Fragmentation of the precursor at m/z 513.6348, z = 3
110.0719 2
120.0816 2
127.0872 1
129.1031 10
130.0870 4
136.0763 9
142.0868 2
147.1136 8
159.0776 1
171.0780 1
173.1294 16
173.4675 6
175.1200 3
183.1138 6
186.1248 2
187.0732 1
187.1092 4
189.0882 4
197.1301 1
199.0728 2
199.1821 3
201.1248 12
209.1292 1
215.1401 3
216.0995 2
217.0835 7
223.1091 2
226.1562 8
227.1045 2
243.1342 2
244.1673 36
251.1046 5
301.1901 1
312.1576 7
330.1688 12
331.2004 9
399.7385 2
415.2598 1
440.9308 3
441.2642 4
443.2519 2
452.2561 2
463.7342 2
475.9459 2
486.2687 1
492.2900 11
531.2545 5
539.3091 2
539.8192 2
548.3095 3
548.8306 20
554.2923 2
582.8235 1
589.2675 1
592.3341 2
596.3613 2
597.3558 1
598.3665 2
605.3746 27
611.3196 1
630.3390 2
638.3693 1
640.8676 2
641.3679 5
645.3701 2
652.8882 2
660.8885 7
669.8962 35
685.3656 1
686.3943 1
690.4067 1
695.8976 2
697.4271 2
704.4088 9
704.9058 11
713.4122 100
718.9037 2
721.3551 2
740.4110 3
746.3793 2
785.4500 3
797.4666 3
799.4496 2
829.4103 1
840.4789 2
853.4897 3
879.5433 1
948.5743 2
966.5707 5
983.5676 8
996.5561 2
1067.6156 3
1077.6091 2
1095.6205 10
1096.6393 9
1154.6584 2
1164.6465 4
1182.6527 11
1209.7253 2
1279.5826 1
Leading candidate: ISELIK[+58.0055]RPNVSPK (0.75)
Interpreted peaks:
- y12++, 713.4122
- y2, 244.1673
- y11++, 669.8962
- y10++, 605.3746
- y9++, 548.8306
- a2, 173.1294
- b3, 330.1688
- b2, 201.1248
- y12-NH3++, 704.9058
- y8++, 492.2900
- y1-H2O, 129.1031
- y3, 331.2004
- y12-H2O++, 704.4088
- y1, 147.1136
- y2-H2O, 226.1562
- y8, 983.5676
- b3-H2O, 312.1576
- int(SE), 217.0835
- y11-H2O++, 660.8885
- b2-H2O, 183.1138
- y6, 641.3679
- int(SE-CO), 189.0882
- b7-NH3++, 441.2642
- y1-NH3, 130.0870
- int(VS), 187.1092
- y7, 797.4666
- int(EL-CO), 215.1401
- y12+++, 475.9459
- b4, 443.2519
- int(EL), 243.1342
- int(SE-H2O), 199.0728
- a4, 415.2598

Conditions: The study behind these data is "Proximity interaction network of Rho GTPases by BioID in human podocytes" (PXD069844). Sample: Homo sapiens. Recorded for this sample: material: immortalized podocytes, streptavidin pulldown; treatment: BioID bait Cdc42; genotype: wild type. Proteins were digested with trypsin. Which instrument? Orbitrap Fusion.